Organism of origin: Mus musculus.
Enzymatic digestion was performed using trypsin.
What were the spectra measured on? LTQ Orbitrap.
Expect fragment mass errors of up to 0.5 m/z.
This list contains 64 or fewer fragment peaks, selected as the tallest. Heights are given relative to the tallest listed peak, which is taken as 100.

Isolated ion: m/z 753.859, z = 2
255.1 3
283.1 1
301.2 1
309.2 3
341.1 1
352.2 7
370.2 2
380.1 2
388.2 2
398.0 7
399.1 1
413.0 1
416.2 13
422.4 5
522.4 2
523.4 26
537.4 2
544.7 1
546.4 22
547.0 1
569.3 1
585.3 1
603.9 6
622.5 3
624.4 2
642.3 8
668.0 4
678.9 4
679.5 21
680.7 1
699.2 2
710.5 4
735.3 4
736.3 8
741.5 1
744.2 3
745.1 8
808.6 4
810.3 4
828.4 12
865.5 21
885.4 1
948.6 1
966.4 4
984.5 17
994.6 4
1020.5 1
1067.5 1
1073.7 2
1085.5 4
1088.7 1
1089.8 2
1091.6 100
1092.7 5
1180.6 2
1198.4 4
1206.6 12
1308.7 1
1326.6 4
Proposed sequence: GDGADPEGEGVTLQR(+6)
Estimated confidence: 99%
Mods: a heavy SILAC label on R15 | Molecular formula: C54[13C]6H97N19O26 | Cleavages seen: 12 of 14 | Protein: Large neutral amino acids transporter small subunit 1 (Slc7a5, Q9Z127) | Protein positions: 35-49 | Precursor neutral mass: 1505.703 Da | Order not shown by the fragments: G1-D2, G3-A4
Assigned peaks: 309.2 (y2) | 416.2 (b5) | 422.4 (y3) | 523.4 (y4) | 537.4 (y10-H2O++) | 546.4 (y10++) | 603.9 (y11++) | 622.5 (y5) | 642.3 (b7) | 668.0 (y13++) | 679.5 (y6) | 699.2 (b8) | 745.1 (p-H2O++) | 808.6 (y7) | 810.3 (b9-H2O) | 828.4 (b9) | 865.5 (y8) | 885.4 (b10) | 966.4 (b11-H2O) | 984.5 (b11) | 994.6 (y9) | 1067.5 (b12-H2O) | 1085.5 (b12) | 1091.6 (y10) | 1092.7 (y10 M+1) | 1180.6 (b13-H2O) | 1198.4 (b13) | 1206.6 (y11) | 1326.6 (b14)